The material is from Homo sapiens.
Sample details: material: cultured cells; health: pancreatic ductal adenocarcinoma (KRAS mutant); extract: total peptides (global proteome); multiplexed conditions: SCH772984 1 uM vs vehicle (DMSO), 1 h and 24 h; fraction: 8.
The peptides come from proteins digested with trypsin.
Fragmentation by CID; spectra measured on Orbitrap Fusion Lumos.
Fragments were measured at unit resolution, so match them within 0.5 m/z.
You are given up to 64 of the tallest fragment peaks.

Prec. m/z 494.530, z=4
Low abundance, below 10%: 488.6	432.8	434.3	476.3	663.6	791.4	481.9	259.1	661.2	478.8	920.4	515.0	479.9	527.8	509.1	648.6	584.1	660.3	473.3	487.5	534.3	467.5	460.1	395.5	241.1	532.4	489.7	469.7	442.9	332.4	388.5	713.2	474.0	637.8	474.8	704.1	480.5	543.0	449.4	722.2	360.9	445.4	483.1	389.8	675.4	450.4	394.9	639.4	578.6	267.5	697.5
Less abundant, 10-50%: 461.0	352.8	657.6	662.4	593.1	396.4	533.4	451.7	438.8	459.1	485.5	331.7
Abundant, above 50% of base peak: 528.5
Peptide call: [TMTpro]-EVEEEPGIHSLK[TMTpro], probability 99%
Calculated monoisotopic mass: 1974.0919 Da
Intensity explained: 69%
Backbone bonds with an ion: 5 of 11
From protein: Hypoxia up-regulated protein 1 (HYOU1, Q9Y4L1)
Residues the ladder does not order: P6-K12
Fragment annotation: {"y7++": 528.5, "b5++": 461.0, "y7+++": 352.8, "y9++": 657.6, "b3": 662.4, "y8++": 593.1, "b4++": 396.4, "b2": 533.4, "y9+++": 438.8, "b3++": 331.7, "b1": 434.3, "b3 M+1": 663.6, "b4": 791.4, "b5": 920.4, "y9-H2O++": 648.6, "y8-H2O++": 584.1, "b2 M+1": 534.3}